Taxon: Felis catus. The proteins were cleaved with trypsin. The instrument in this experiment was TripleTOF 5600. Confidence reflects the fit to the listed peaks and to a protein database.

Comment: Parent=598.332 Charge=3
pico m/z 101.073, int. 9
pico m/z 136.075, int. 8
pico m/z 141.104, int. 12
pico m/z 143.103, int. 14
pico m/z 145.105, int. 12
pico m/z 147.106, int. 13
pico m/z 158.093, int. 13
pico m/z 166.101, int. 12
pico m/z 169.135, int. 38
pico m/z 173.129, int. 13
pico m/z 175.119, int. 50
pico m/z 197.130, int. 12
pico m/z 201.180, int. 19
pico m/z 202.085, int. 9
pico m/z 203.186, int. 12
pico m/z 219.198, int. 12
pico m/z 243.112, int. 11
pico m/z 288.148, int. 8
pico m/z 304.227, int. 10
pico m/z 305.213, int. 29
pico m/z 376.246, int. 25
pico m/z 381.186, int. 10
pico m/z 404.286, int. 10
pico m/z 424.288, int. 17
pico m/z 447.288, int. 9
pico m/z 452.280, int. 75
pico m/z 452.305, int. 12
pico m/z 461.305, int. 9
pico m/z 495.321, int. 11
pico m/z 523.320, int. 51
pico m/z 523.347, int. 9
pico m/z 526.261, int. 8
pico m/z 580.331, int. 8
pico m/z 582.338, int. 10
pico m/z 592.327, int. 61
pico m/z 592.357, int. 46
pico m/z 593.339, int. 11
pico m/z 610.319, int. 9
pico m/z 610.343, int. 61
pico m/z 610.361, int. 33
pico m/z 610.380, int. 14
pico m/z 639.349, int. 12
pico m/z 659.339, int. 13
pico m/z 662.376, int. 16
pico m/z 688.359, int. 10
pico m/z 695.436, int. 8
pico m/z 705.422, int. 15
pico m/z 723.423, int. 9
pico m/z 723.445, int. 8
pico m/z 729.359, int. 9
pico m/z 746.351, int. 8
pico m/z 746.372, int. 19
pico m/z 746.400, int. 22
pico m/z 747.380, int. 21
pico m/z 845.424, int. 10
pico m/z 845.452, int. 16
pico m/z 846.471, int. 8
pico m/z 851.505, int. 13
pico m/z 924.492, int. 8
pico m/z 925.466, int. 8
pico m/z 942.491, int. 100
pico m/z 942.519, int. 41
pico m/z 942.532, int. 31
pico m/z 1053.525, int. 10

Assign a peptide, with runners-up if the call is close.
* (+304.21)-FASLQPVSNQIER [very strong]

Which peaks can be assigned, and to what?
175.119 y1
659.339 y5
746.372 y6
845.452 y7
942.491 y8
592.327 y10++
452.280 b1
523.320 b2
610.343 b3
723.445 b4
851.505 b5
158.093 y1-NH3
729.359 y6-NH3
924.492 y8-H2O
925.466 y8-NH3
1053.525 y9-NH3
705.422 b4-H2O
424.288 a1
495.321 a2
695.436 a4
169.135 int PV-CO
197.130 int PV
202.085 int SN
526.261 int PVSNQ
639.349 int PVSNQI
101.073 Imm-Q
305.213 tag ion

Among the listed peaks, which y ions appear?
y1, y5, y6, y7, y8 and y10.

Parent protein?
Ubiquitin carboxyl-terminal hydrolase CYLD (CYLD, A0A2I2UEI7), residues 542 to 554.

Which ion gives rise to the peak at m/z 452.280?
m/z 452.280 = b1; the first residue (F), charge 1+.